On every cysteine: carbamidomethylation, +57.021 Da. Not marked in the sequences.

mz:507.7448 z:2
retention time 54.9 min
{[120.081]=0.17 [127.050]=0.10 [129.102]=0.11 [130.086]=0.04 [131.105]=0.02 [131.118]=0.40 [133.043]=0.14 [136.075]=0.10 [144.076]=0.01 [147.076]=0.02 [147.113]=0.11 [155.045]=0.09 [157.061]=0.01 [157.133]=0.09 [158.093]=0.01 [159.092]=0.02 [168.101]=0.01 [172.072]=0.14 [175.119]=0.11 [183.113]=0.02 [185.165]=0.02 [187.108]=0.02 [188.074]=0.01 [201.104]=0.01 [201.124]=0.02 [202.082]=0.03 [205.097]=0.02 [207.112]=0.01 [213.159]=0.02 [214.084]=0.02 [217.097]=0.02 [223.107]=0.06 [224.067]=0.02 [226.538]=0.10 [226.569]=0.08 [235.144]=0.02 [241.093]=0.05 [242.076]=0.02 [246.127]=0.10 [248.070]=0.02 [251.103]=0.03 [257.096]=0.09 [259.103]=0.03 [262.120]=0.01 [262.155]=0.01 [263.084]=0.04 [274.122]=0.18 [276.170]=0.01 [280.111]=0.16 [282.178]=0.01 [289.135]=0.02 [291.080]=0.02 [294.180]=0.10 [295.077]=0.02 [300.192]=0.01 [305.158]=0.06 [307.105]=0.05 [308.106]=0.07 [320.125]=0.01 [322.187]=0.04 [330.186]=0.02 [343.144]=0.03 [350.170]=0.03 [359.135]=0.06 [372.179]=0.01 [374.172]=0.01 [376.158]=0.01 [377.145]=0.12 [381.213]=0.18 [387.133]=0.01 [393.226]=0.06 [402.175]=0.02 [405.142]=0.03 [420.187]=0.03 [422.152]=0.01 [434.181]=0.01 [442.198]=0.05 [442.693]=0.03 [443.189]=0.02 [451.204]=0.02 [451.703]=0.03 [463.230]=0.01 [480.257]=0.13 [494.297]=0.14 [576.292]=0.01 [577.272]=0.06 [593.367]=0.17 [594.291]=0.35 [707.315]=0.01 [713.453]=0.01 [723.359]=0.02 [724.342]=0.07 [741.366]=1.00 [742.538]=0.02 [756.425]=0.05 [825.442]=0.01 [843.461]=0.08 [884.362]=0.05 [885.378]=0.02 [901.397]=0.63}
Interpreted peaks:
* 175.12 = y1 +R
* 322.19 = y2 +F
* 393.23 = y3 +A
* 480.26 = y4 +S
* 741.37 = y6 +FN
* 901.40 = y7 +C
* 451.20 = y7^2+
* 274.12 = b2 +IC
* 158.09 = y1-NH3
* 305.16 = y2-NH3
* 463.23 = y4-NH3
* 576.29 = y5-H2O
* 577.27 = y5-NH3
* 723.36 = y6-H2O
* 724.34 = y6-NH3
* 442.20 = y7-H2O^2+
* 442.69 = y7-NH3^2+
* 246.13 = a2
* 202.08 = internal NS
* 262.12 = internal FN
* 280.11 = internal CF-CO
* 308.11 = internal CF
* 420.19 = internal FNSA
* 422.15 = internal CFN
* 120.08 = immonium F
* 133.04 = immonium C(cam)
Possible peptides:
- ICFNSAFR (confidence 0.99)
Formula: C45H67N13O12S; Mass error: -0.2 ppm; Explained intensity: 46%; Bond coverage: 6 of 7; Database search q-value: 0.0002; Species: Fervidobacterium pennivorans
Apparently also in the isolation window: GNSYVISFK (2+, m/z 507.77): y1 147.11, b2 172.07, b3 259.10, y2 294.18, y3 381.21, y4 494.30, y5 593.37, y6 756.43, y7 843.46

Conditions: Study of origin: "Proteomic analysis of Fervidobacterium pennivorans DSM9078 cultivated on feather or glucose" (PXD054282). The sample is from Fervidobacterium pennivorans DSM 9078. Cleaved with trypsin. Note that the instrument was Orbitrap Exploris 480.